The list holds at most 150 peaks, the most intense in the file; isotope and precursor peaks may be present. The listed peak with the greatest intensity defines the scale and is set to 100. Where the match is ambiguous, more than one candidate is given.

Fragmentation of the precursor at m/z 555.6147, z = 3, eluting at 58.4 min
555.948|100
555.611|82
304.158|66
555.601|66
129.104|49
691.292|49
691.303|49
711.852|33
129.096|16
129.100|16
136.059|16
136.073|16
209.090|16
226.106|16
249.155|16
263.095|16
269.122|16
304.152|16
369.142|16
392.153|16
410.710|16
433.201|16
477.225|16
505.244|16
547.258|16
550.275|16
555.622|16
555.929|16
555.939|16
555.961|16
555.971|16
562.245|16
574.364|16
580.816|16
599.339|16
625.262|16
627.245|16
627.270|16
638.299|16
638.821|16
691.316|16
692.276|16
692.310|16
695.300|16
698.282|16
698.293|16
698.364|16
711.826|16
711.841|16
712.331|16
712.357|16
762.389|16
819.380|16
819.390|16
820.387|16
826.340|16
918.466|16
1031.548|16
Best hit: NKFDELVKEEEER, probability 99%
Modifications: none | Chemical formula: C71H113N19O27 | Calculated monoisotopic mass: 1663.8053 Da | Matched intensity: 26% | Backbone bonds with an ion: 10 of 12 | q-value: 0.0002 | Protein: SAM domain-containing protein (CHLRE_10g419950v5, A0A2K3D937) | Taxon: Chlamydomonas reinhardtii | Measured neutral mass: 1663.822 Da
Peak annotations:
304.158  y2
433.201  y3
562.245  y4
691.292  y5
819.380  y6
918.466  y7
1031.548  y8
638.299  y10^2
711.841  y11^2
505.244  b4
555.611  p^3
820.387  y6 M+1

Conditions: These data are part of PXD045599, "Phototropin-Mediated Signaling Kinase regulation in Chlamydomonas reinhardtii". organism=Chlamydomonas reinhardtii. enzyme=trypsin. Source instrument: TripleTOF 5600.